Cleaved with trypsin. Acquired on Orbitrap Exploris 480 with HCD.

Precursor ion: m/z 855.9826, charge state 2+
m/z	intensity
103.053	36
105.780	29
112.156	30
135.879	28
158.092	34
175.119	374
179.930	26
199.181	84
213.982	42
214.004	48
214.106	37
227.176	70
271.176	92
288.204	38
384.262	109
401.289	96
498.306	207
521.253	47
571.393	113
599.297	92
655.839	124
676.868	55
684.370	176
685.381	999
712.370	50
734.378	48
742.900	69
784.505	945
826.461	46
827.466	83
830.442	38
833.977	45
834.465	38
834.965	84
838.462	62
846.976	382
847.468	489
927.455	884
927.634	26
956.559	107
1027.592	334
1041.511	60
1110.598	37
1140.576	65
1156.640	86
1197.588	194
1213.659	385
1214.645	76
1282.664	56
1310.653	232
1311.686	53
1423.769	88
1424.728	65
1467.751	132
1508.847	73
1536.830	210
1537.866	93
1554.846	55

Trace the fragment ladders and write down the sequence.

Converting the precursor at m/z 855.9826 (2+) to neutral mass gives 1709.951 Da.

Reading the y ions from the C-terminus, with water plus a proton (19.018) as the start:
y1 175.119: +156.101 = R
y2 288.204: +113.085 = L/I
y3 401.289: +113.085 = L/I
y5 571.393: +170.104 = possibly A + V, or G + L/I
y7 784.505: +213.112 = possibly G + R, or N + V
y9 956.559: +172.054 = possibly D + G
y10 1027.592: +71.033 = A
y11 1156.640: +129.048 = E
y12 1213.659: +57.019 = G
Delta (MH+ - last y): 497.30 = a gap of unknown composition

b series read N-terminus first; origin at a proton (1.007):
b2 227.176: +226.169 = a gap consistent with L/I + L/I
b4 498.306: +271.130 = possibly D + R
b(n) 684.370: +186.064 = possibly W, or A + D, or E + G
b(n) 927.455: +243.085 = possibly D + Q, or E + N, or G + W
b(n) 1041.511: +114.056 = N
b(n) 1140.576: +99.065 = V
b(n) 1197.588: +57.012 = G
b(n) 1423.769: +226.181 = a gap consistent with L/I + L/I
MH+ minus water minus the last b ion: 269.18 = possibly L/I + R

Given the precursor mass, the b ion at 1197.588 and the y ion at 401.289 break bonds that are 113.09 apart: L/I

Combined: [226.169][271.130]GEA[172.054]NVGLLLR. These steps give only the mass of each gap. Mass does not tell L from I, so L stands for either.

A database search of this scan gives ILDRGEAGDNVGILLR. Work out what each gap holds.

IL accounts for the 226.169 gap (calc. 226.168).
DR accounts for the 271.130 gap (calc. 271.128).
GD accounts for the 172.054 gap (calc. 172.048).
Calculated mass 1709.942 Da; observed 1709.951 Da.

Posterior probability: 99%
Peaks accounted for: 175.119: y1 +R, 288.204: y2 +L, 401.289: y3 +L, 571.393: y5 +GI, 784.505: y7 +NV, 956.559: y9 +GD, 1027.592: y10 +A, 1156.640: y11 +E, 1213.659: y12 +G, 685.381: y13++ +R, 742.900: y14++ +D, 227.176: b2 +IL, 498.306: b4 +DR, 684.370: b6 +GE, 927.455: b9 +AGD, 1041.511: b10 +N, 521.253: b10++, 1140.576: b11 +V, 1197.588: b12 +G, 599.297: b12++, 655.839: b13++ +I, 1423.769: b14 +L, 1536.830: b15 +L, 158.092: y1-NH3, 271.176: y2-NH3, 384.262: y3-NH3, 676.868: y13-NH3++, 1467.751: y14-NH3, 734.378: y14-NH3++, 199.181: a2, 1508.847: a15, 846.976: precursor-H2O++, 847.468: precursor-NH3++